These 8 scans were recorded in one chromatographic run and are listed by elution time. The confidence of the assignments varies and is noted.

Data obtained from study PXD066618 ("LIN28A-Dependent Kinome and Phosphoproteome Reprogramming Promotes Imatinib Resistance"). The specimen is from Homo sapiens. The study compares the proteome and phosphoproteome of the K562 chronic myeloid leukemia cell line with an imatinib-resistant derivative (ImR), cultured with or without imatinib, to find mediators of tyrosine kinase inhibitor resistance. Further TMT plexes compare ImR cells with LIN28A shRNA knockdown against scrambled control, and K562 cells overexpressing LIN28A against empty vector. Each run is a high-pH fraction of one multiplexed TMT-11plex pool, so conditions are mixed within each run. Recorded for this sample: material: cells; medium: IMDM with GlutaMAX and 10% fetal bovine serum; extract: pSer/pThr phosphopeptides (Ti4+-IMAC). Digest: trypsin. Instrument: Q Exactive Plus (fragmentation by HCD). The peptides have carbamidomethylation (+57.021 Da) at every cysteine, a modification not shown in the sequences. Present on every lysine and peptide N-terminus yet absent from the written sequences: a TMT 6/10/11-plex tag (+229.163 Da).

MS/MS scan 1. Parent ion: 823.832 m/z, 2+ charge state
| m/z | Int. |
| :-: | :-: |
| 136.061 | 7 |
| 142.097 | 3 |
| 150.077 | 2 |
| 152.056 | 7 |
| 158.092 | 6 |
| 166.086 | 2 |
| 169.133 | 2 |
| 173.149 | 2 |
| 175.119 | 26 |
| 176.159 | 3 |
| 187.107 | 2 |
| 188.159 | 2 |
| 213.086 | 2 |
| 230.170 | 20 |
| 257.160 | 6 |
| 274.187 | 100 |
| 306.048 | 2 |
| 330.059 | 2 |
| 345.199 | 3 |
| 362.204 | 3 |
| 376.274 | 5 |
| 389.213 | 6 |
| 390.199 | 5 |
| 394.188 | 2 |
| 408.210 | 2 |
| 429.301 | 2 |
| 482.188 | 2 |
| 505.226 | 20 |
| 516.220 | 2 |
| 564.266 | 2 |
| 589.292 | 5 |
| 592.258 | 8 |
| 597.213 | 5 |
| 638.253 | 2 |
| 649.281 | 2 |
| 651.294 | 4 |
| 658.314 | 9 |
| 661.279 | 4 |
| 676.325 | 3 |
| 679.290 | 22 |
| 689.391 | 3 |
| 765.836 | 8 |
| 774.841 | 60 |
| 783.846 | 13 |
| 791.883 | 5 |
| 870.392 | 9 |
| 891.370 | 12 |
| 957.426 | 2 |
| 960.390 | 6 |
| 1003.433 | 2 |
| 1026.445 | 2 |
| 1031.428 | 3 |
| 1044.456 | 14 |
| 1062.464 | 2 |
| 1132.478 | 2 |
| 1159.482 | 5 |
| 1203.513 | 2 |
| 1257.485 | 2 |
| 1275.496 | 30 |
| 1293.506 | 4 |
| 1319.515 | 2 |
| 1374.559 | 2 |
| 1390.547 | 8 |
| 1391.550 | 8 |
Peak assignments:
175.119	y1 +R
274.187	y2 +V
389.213	y3 +D
589.292	y5 +AE
390.199	b1 +C
505.226	b2 +D
592.258	b3 +S
679.290	b4 +S
891.370	b6 +PD
158.092	y1-NH3
257.160	y2-NH3
658.314	y6-H3PO4
870.392	y8-H3PO4
957.426	y9-H3PO4
1044.456	y10-H3PO4
1159.482	y11-H3PO4
661.279	b4-H2O
960.390	b7-H3PO4
1031.428	b8-H3PO4
1275.496	b10-H3PO4
1374.559	b11-H3PO4
362.204	a1
564.266	a3
651.294	a4
774.841	precursor-H3PO4²⁺
213.086	int PD
230.170	tag ion
Rank 1: CDSSPDS(ph)AEDVR
Confidence: secure
Molecular formula: C58[13C]4H101N17[15N]O30PS
Neutral mass: 1645.649 Da

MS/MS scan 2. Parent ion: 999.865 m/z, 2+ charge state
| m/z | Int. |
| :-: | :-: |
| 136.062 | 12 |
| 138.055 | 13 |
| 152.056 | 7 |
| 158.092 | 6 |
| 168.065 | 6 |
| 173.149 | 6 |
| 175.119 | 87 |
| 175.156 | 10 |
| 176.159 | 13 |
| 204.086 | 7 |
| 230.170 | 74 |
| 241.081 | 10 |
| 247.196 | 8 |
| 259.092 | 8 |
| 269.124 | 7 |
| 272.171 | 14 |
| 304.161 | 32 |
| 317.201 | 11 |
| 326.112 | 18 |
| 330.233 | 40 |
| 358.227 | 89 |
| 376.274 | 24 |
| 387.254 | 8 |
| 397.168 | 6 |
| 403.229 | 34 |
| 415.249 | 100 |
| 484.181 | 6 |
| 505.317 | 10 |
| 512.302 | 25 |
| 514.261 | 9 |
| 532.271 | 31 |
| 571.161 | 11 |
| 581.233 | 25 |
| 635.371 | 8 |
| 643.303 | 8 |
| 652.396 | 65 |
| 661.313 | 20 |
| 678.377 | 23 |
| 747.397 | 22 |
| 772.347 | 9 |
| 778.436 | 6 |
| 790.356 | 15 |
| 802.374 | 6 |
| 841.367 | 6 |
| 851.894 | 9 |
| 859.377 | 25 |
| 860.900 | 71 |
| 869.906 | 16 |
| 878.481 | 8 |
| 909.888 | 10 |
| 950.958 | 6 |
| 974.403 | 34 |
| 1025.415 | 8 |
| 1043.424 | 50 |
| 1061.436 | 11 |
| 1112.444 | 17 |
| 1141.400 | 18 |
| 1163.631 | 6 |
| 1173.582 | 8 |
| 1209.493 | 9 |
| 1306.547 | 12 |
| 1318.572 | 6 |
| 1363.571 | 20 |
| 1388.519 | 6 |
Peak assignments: no ion series assigned
Rank 1: no peptide assigned
Neutral mass: 1997.715 Da

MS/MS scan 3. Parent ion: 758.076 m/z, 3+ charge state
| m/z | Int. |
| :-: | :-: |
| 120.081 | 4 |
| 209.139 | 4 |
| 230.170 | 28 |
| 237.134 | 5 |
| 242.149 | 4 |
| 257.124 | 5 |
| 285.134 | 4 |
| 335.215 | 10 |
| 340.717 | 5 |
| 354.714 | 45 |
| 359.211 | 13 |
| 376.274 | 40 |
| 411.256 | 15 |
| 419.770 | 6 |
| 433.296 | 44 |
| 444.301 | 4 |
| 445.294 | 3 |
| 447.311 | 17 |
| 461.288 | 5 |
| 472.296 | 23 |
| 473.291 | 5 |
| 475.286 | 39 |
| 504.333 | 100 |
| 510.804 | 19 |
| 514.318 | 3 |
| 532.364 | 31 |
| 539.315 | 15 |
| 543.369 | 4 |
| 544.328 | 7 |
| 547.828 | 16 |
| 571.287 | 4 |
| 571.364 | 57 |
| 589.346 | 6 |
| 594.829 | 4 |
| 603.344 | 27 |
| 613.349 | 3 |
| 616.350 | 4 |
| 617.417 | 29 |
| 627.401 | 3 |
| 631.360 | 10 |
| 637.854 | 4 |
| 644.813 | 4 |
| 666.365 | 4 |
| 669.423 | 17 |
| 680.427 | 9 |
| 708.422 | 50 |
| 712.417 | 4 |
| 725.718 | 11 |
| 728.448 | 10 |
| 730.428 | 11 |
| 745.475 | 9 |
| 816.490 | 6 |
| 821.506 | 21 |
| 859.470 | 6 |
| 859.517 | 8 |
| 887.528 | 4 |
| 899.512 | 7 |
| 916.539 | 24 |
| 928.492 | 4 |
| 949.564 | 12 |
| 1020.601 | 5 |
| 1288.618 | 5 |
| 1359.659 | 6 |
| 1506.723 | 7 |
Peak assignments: no ion series assigned
Rank 1: unknown
Neutral mass: 2271.206 Da

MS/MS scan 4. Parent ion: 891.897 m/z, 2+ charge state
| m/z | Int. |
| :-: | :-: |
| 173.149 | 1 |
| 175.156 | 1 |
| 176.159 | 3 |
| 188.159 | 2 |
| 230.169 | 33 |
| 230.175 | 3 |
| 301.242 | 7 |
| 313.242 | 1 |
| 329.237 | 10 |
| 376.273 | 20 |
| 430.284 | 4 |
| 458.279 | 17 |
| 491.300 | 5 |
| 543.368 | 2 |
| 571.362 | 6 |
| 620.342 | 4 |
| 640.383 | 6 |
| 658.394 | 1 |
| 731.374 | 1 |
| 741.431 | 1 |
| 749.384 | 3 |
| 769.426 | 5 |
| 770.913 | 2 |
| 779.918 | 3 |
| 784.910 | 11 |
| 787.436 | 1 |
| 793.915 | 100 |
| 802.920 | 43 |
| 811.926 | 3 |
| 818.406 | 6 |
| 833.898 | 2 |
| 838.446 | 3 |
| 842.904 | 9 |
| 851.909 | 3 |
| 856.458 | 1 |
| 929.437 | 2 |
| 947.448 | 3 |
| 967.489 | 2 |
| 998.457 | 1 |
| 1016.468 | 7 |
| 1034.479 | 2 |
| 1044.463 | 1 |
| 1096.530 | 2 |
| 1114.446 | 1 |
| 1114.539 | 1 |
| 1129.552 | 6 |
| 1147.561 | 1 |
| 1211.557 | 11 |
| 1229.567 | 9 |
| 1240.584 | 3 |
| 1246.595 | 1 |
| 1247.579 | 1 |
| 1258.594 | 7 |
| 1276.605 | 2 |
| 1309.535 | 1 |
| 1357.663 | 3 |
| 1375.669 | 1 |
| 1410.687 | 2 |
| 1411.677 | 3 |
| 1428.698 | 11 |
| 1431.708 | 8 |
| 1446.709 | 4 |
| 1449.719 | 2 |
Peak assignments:
376.273	y1 +K
491.300	y2 +D
620.342	y3 +E
749.384	y4 +E
329.237	b1 +V
458.279	b2 +E
571.362	b3 +L
731.374	y4-H2O
818.406	y5-H3PO4
947.448	y6-H3PO4
1114.446	y7-H3PO4
640.383	b4-H3PO4
769.426	b5-H3PO4
1309.535	b9-H3PO4
301.242	a1
430.284	a2
543.368	a3
842.904	precursor-H3PO4²⁺
230.169	tag ion
Rank 1: VELS(ph)ES(ph)EEDK
Confidence: secure
Molecular formula: C63[13C]8H119N13[15N]2O33P2
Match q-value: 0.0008
Neutral mass: 1781.779 Da

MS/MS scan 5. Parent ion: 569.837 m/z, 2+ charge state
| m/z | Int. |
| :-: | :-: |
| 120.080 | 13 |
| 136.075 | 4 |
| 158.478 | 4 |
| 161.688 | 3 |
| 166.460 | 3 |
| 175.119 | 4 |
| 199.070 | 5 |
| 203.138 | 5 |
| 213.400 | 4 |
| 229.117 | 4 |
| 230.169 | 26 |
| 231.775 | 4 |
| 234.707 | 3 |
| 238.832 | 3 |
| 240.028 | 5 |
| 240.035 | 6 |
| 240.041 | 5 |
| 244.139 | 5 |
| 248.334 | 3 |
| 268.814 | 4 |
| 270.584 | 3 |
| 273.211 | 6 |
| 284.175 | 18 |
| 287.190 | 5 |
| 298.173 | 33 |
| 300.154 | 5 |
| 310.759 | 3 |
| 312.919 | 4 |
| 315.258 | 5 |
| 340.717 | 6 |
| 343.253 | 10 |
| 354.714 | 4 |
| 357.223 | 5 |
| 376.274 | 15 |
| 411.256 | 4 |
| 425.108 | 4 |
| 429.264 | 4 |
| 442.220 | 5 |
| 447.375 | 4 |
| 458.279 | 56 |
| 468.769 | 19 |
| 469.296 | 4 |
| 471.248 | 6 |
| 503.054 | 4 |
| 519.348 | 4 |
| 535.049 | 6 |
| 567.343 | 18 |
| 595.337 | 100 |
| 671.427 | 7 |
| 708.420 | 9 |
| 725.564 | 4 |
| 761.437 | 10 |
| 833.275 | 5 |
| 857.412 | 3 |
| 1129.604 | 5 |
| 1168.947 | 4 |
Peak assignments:
203.138	y2 +AL
343.253	b1 +I
458.279	b2 +D
595.337	b3 +H
708.420	b4 +I
354.714	b4²⁺
411.256	b5²⁺ +L
468.769	b6²⁺ +D
300.154	y3-H2O
315.258	a1
567.343	a3
229.117	int LD
230.169	tag ion
Rank 1: IDHILDAL
Confidence: favoured
Neutral mass: 1137.659 Da

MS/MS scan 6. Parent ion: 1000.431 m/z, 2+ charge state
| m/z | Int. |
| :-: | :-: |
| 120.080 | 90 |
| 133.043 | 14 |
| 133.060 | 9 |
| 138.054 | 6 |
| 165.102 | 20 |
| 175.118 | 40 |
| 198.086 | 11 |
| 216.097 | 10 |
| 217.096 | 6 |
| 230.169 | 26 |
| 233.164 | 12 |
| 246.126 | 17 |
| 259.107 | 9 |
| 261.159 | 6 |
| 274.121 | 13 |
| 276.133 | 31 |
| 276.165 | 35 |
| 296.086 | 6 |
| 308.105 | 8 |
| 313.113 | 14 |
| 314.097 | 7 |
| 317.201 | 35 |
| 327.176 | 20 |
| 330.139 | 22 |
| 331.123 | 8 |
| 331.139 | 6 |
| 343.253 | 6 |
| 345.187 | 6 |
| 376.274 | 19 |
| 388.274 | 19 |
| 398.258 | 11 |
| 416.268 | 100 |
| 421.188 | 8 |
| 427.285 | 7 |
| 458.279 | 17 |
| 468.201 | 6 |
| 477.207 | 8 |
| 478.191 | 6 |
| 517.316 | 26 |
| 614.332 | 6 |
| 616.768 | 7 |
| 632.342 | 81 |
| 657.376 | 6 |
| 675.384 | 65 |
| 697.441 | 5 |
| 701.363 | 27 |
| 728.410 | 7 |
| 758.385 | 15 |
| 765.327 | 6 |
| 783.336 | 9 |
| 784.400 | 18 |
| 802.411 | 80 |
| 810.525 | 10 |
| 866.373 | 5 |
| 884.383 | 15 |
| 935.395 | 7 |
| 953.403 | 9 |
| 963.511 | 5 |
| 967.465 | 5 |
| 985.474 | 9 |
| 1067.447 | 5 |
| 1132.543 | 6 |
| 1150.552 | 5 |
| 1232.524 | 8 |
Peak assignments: no ion series assigned
Rank 1: unknown
Neutral mass: 1998.847 Da

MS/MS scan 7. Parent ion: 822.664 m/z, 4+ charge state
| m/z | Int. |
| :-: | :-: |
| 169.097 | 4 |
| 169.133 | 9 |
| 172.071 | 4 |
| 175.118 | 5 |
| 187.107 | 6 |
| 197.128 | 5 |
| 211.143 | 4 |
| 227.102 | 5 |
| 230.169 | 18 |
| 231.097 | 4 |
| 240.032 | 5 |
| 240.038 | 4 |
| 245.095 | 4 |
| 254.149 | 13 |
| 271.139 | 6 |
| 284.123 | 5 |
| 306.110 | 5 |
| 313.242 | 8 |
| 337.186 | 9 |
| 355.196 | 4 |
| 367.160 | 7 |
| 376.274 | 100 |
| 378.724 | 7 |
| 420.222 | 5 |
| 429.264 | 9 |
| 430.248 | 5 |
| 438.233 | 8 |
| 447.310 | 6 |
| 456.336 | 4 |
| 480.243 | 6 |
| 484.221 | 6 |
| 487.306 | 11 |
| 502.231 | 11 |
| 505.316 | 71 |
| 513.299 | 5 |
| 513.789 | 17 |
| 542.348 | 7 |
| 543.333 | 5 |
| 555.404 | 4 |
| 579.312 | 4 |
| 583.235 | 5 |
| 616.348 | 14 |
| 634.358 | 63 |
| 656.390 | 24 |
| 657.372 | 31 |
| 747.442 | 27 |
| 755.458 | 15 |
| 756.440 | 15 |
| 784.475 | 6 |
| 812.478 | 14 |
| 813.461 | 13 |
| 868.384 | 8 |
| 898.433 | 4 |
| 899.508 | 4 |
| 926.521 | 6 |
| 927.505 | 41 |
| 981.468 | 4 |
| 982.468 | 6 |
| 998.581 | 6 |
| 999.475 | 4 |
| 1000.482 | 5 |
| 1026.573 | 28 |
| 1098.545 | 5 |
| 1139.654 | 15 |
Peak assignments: no ion series assigned
Rank 1: no reliable match
Neutral mass: 3286.627 Da

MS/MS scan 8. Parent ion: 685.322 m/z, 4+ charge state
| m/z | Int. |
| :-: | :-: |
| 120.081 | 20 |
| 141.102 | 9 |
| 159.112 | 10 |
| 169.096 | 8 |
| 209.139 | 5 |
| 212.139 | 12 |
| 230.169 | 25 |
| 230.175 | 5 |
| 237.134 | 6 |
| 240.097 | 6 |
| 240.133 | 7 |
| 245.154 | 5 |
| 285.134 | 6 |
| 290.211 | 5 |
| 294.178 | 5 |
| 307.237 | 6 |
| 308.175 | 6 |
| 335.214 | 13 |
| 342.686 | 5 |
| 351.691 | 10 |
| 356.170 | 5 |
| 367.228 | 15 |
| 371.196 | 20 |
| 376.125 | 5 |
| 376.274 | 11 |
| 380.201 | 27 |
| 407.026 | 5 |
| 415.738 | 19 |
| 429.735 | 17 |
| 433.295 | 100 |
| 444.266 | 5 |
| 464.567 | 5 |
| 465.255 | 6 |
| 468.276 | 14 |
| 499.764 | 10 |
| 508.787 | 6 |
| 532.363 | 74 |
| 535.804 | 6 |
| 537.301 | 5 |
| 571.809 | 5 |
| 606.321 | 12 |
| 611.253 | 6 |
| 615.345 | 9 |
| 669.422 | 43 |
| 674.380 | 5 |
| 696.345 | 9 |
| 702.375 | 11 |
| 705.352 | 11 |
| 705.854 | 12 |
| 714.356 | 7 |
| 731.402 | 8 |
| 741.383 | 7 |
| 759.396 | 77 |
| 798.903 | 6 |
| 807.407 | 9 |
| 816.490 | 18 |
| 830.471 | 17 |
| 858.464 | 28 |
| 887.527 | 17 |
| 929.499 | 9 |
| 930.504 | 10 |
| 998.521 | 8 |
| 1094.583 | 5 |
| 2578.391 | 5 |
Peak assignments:
376.274	y1 +K
433.295	y2 +G
532.363	y3 +V
669.422	y4 +H
335.214	y4²⁺
816.490	y5 +F
887.527	y6 +A
444.266	y6²⁺
508.787	y7²⁺ +E
537.301	y8²⁺ +G
367.228	b1 +H
468.276	b2 +T
615.345	b3 +F
308.175	b3²⁺
702.375	b4 +S
351.691	b4²⁺
759.396	b5 +G
380.201	b5²⁺
858.464	b6 +V
429.735	b6²⁺
929.499	b7 +A
465.255	b7²⁺
571.809	y9-H3PO4²⁺
342.686	b4-H2O²⁺
741.383	b5-H2O
371.196	b5-H2O²⁺
998.521	b8-H3PO4
499.764	b8-H3PO4²⁺
674.380	a4
731.402	a5
830.471	a6
209.139	int HV-CO
237.134	int HV
285.134	int FH
356.170	int AFH
120.081	imm. F
230.169	tag ion
930.504	b7 13C
Rank 1: HTFSGVAS(ph)VESSS(ph)GEAFHVGK
Confidence: favoured
Competing matches: HTFSGVAS(ph)VES(ph)SSGEAFHVGK - outside chance; HTFSGVAS(ph)VESS(ph)SGEAFHVGK - outside chance; HTFSGVASVESS(ph)S(ph)GEAFHVGK - outside chance
The peaks do not settle the modification site.
Neutral mass: 2737.259 Da